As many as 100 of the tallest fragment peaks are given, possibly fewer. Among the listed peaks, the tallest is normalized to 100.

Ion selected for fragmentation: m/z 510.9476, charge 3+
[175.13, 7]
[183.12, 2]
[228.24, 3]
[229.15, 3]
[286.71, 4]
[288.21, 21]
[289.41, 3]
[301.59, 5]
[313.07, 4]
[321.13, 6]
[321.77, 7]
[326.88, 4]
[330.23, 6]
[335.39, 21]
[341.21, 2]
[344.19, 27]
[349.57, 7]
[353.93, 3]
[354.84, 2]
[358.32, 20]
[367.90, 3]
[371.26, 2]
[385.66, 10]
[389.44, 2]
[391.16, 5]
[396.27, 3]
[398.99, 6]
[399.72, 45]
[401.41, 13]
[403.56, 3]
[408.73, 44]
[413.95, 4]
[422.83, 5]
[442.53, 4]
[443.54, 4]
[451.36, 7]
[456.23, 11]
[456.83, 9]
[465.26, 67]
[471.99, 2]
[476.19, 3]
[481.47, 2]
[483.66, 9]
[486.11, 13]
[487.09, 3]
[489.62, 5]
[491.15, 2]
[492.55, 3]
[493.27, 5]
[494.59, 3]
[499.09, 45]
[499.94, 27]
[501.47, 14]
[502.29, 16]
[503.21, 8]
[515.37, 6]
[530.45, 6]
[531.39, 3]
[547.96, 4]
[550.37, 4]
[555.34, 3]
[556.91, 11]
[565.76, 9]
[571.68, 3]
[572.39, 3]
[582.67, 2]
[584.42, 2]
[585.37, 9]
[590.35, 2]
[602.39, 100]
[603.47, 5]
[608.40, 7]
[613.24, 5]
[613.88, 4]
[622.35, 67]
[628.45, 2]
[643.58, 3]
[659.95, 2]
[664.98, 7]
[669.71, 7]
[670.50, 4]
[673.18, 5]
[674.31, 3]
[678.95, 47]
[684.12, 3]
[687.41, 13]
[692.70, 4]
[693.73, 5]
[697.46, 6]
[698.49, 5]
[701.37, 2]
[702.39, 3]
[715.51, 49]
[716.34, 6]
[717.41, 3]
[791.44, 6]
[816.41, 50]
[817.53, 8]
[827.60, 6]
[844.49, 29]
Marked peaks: {"y1 +R": 175.13, "y2 +I": 288.21, "y3 +L": 401.41, "y4 +N": 515.37, "y5 +S": 602.39, "y6 +I": 715.51, "y6^2+": 358.32, "y7 +E": 844.49, "b6": 687.41, "b6^2+": 344.19, "b7 +E": 816.41, "b7^2+": 408.73, "b8^2+ +I": 465.26, "b10^2+ +SN": 565.76, "b11^2+ +L": 622.35, "b12^2+ +I": 678.95, "y5-H2O": 584.42, "y5-NH3": 585.37, "b3-H2O": 371.26, "b6-H2O^2+": 335.39, "b7-H2O^2+": 399.72, "b10-H2O^2+": 556.91, "b8-H2O^2+ or y12-H2O^3+": 456.23, "y5 M+1": 603.47, "y6 M+1": 716.34, "b7 M+1": 817.53}
Proposed peptide: M[Oxidation]KLNPSEISNLIR
Confidence in the match: 0.99
Calculated monoisotopic mass: 1529.8236 Da | Mass error: -1.7 ppm | Share of listed intensity explained: 63% | Cleavages seen: 7 of 12 | Measured neutral mass: 1529.821 Da | Order not shown by the fragments: M1-S6

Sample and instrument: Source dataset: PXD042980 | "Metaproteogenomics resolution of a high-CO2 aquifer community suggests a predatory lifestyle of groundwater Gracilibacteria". Conditions of this sample: organism: groundwater microbial community; material: filtered groundwater biomass; setting: high-CO2 cold-water geyser groundwater; extract: SDS protein extract, in-gel tryptic digest. The peptides result from digestion with trypsin. The measurements used LTQ Orbitrap Elite as the mass spectrometer and CID for fragmentation. Expect fragment mass errors of up to 0.5 m/z.